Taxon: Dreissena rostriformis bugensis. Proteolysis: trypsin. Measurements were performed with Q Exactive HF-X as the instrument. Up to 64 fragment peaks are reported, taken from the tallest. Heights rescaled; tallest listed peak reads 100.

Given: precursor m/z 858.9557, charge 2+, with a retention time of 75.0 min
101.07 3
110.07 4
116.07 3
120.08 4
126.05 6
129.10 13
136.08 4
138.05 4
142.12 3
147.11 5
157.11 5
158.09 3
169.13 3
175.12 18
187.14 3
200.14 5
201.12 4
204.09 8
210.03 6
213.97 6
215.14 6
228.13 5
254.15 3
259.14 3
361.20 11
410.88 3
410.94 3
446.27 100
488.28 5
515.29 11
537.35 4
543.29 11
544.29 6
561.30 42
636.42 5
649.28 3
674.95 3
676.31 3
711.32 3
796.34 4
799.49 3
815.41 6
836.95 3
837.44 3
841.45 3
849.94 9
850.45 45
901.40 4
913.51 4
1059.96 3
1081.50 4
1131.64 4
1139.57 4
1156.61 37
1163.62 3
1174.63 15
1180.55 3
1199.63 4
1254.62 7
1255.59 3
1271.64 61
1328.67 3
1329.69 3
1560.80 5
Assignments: y4 (446.27), b11 (1271.64), parent-NH3++ (850.45), y5 (561.30), b10 (1156.61), y1 (175.12), y5-H2O (543.29), parent-H2O++ (849.94), b11-NH3 (1254.62), internal-LT (215.14), y14 (1560.80), y1-H2O (157.11), b6 (636.42), b5 (537.35), imm(Y) (136.08), y8-NH3 (901.40), y9 (1081.50), b10-NH3 (1139.57), y1-NH3 (158.09), internal-LT-CO (187.14), b7 (799.49), y10 (1180.55), y2-NH3 (259.14), b12 (1328.67), imm(Q) (101.07)
Proposed sequence: RGPLIVYNQDN(+0.98)GLTR, near certain
Mods: deamidation on N11
Theoretical neutral mass: 1715.8955 Da
Error: +0.8 ppm
Matched intensity: 68%
Bond coverage: 8 of 14
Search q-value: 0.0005
Protein match: Large ribosomal subunit protein uL4 C-terminal domain-containing protein (DPMN_106586, A0A9D4QJX5)
Position in protein: 203-217
Neutral mass: 1715.897 Da
Order not shown by the fragments: G2-I5, N8-D10, L13-T14